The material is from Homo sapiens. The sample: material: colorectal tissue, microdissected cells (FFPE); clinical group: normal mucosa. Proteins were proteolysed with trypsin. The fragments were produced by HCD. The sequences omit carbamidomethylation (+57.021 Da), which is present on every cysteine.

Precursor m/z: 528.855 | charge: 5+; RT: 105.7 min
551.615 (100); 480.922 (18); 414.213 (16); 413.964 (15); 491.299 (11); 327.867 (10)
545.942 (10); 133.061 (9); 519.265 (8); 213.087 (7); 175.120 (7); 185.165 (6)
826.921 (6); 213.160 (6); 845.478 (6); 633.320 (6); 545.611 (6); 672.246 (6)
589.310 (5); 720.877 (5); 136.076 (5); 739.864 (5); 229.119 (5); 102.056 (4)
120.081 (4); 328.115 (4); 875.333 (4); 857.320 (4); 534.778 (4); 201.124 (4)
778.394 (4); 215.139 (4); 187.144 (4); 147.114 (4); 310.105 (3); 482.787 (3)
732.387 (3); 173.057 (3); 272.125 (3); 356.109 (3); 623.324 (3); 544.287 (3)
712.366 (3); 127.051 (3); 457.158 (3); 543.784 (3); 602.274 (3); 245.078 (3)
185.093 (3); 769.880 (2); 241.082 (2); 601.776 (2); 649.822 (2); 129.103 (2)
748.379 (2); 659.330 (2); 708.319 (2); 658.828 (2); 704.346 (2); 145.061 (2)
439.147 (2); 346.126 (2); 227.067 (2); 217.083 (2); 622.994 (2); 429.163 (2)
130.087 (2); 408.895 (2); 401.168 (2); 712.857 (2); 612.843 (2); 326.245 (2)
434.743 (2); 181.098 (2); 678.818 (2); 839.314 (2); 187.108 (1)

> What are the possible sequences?
GDVEEDETIPDSEQDIRPRFHR
Probability: 99%

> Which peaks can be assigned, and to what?
y_1 at 175.120; y_7 2+ at 491.299; y_7 3+ at 327.867; y_9 2+ at 612.843; y_9 3+ at 408.895; y_11 2+ at 720.877; y_11 3+ at 480.922; y_12 2+ at 778.394; y_12 3+ at 519.265; y_13 2+ at 826.921; y_13 3+ at 551.615; y_14 3+ at 589.310; y_15 3+ at 622.994; y_17 3+ at 704.346; b_2 at 173.057; b_3 at 272.125; b_4 at 401.168; b_8 at 875.333; y_7-NH3 2+ at 482.787; y_11-NH3 2+ at 712.366; y_12-NH3 2+ at 769.880; b_8-H2O at 857.320; a_2 at 145.061; int PD-CO at 185.093; int TI-CO at 187.144; int VE-CO at 201.124; int PD at 213.087; int TI at 215.139; int SE at 217.083; int ED-H2O at 227.067; int VE at 229.119; int ED at 245.078; int DET-H2O at 328.115; int DET at 346.126; int PDSE at 429.163; int PDSEQD at 672.246; immonium E at 102.056; immonium F at 120.081; y_15 3+ isotope at 623.324

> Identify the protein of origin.
Transportin-1 (TNPO1, Q92973), residues 328 to 349.